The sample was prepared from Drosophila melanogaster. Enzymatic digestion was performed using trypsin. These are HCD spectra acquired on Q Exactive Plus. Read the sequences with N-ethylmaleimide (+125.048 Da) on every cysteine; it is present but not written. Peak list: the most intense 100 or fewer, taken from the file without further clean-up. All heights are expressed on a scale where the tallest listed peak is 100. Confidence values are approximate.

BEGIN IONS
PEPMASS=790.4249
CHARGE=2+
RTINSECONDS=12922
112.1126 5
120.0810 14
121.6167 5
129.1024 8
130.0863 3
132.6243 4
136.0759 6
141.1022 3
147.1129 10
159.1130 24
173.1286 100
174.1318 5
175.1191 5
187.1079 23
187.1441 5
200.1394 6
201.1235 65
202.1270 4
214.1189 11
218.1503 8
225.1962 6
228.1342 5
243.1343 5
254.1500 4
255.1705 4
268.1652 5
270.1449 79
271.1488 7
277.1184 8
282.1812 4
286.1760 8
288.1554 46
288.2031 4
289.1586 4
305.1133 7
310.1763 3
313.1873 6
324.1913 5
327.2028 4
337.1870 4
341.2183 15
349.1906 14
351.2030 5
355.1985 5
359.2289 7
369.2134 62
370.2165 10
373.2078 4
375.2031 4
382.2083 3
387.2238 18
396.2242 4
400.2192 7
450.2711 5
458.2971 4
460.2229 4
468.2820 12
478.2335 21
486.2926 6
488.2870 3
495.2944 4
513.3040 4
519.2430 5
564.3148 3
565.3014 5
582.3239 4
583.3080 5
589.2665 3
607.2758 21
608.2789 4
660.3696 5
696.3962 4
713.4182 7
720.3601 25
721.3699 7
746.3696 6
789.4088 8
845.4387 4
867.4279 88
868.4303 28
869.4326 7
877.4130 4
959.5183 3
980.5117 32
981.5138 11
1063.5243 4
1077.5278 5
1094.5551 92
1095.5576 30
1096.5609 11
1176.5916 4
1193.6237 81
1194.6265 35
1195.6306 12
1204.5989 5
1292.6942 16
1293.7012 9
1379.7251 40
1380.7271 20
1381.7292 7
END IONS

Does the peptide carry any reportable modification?
None to report.

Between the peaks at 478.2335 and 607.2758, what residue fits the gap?
Between the peaks lies a gap of 129.0423, matching glutamate (E), for which the residue mass is 129.0426.

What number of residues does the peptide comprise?
14 residues in total.

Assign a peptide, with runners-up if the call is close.
* SLSVVNIFLEEMAK - confident

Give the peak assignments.
120.0810 → immonium F
129.1024 → y1-H2O
130.0863 → y1-NH3
147.1129 → y1
159.1130 → int. SV-CO
173.1286 → a2
174.1318 → a2 iso1
187.1079 → int. SV
200.1394 → y2-H2O
201.1235 → b2
202.1270 → b2 iso1
214.1189 → int. VN
218.1503 → y2
228.1342 → int. NI
243.1343 → int. LE
268.1652 → int. SVV-H2O
270.1449 → b3-H2O
271.1488 → b3-H2O iso1
286.1760 → int. SVV
288.1554 → b3
289.1586 → b3 iso1
313.1873 → int. VVN
327.2028 → int. VNI
349.1906 → y3
359.2289 → a4
369.2134 → b4-H2O
370.2165 → b4-H2O iso1
375.2031 → int. NIF
387.2238 → b4
400.2192 → int. SVVN
458.2971 → a5
460.2229 → y4-H2O
468.2820 → b5-H2O
478.2335 → y4
486.2926 → b5
488.2870 → int. NIFL
519.2430 → int. FLEE
582.3239 → b6-H2O
583.3080 → b6-NH3
589.2665 → y5-H2O
607.2758 → y5
608.2789 → y5 iso1
696.3962 → b7-NH3
713.4182 → b7
720.3601 → y6
721.3699 → y6 iso1
867.4279 → y7
868.4303 → y7 iso1
869.4326 → y7 iso2
980.5117 → y8
981.5138 → y8 iso1
1077.5278 → y9-NH3
1094.5551 → y9
1095.5576 → y9 iso1
1096.5609 → y9 iso2
1176.5916 → y10-NH3
1193.6237 → y10
1194.6265 → y10 iso1
1195.6306 → y10 iso2
1292.6942 → y11
1293.7012 → y11 iso1
1379.7251 → y12
1380.7271 → y12 iso1
1381.7292 → y12 iso2

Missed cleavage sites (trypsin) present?
There are none.

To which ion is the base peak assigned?
Ion a2 is the peak at m/z 173.1286: the first 2 residues (SL), charge 1+, minus CO.

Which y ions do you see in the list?
y1, y2, y3, y4, y5, y6, y7, y8, y9, y10, y11 and y12.

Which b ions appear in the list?
b2, b3, b4, b5 and b7.